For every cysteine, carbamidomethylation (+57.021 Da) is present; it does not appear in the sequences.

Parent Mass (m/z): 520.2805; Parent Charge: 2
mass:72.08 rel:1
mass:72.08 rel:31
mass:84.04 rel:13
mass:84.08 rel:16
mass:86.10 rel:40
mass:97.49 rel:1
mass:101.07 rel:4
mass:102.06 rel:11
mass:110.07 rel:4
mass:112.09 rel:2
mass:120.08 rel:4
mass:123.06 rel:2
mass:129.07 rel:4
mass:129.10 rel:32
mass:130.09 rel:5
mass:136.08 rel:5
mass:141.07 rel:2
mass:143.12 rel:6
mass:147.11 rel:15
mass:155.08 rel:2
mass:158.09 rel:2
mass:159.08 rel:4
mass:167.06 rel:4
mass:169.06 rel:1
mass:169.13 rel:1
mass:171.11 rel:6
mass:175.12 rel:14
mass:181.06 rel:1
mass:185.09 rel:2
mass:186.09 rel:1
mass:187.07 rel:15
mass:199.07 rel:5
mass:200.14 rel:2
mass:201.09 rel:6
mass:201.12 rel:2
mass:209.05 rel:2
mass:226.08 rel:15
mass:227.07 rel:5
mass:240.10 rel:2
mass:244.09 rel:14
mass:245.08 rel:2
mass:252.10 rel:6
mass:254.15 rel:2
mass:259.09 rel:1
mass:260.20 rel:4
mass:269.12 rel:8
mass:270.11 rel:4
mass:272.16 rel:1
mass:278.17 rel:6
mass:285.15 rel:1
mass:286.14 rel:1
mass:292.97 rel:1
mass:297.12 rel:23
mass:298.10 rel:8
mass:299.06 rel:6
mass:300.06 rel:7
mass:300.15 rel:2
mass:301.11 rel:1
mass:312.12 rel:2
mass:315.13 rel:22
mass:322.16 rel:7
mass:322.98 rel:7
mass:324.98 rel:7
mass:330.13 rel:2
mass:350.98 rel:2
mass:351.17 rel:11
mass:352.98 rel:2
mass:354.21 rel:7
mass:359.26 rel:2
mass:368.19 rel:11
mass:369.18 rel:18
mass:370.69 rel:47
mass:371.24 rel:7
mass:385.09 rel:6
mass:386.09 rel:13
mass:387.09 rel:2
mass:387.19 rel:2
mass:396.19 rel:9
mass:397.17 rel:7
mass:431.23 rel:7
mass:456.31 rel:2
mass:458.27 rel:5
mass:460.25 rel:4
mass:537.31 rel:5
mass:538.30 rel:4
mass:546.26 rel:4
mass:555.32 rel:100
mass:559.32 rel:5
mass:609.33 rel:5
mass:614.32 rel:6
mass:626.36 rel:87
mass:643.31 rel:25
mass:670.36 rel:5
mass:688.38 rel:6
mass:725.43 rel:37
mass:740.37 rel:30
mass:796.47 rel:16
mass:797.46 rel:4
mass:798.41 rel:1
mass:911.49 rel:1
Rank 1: ENAVAPSPVR (99%)
Mods: none
Chemical formula: C44H74N14O15
Error: +0.6 ppm
Bonds covered: 7 of 9
Precursor neutral mass: 1038.546 Da
Order not fixed by the main ion series: E1-N2, P8-V9
Matched peaks: 72.08 -> imm. V, 84.04 -> imm. E-H2O, 102.06 -> a1+, 112.09 -> imm. R-NH3, 143.12 -> int(AV-CO), 158.09 -> y1-NH3+, 171.11 -> int(AV), 175.12 -> y1+, 185.09 -> int(PS), 186.09 -> int(NA), 226.08 -> b2-H2O+, 227.07 -> b2-NH3+, 244.09 -> b2+, 278.17 -> y5++, 285.15 -> int(NAV), 297.12 -> b3-H2O+, 298.10 -> b3-NH3+, 315.13 -> b3+, 354.21 -> y3-NH3+, 371.24 -> y3+, 396.19 -> b4-H2O+, 397.17 -> b4-NH3+, 458.27 -> y4+, 537.31 -> y5-H2O+, 538.30 -> y5-NH3+, 555.32 -> y5+, 609.33 -> y6-NH3+, 626.36 -> y6+, 725.43 -> y7+, 796.47 -> y8+

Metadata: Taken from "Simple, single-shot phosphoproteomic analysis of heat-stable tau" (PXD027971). The study's record names Macaca mulatta and Rattus norvegicus. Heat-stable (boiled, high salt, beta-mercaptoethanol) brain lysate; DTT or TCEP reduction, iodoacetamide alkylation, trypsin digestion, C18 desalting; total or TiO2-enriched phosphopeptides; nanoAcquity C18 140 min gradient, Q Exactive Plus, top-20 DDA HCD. Conditions of this sample: material: dorsolateral prefrontal cortex; time: 19.5 years of age; age group: aged, low tau phosphorylation; extract: heat-stable fraction, total lysate (unenriched). The protease here was trypsin.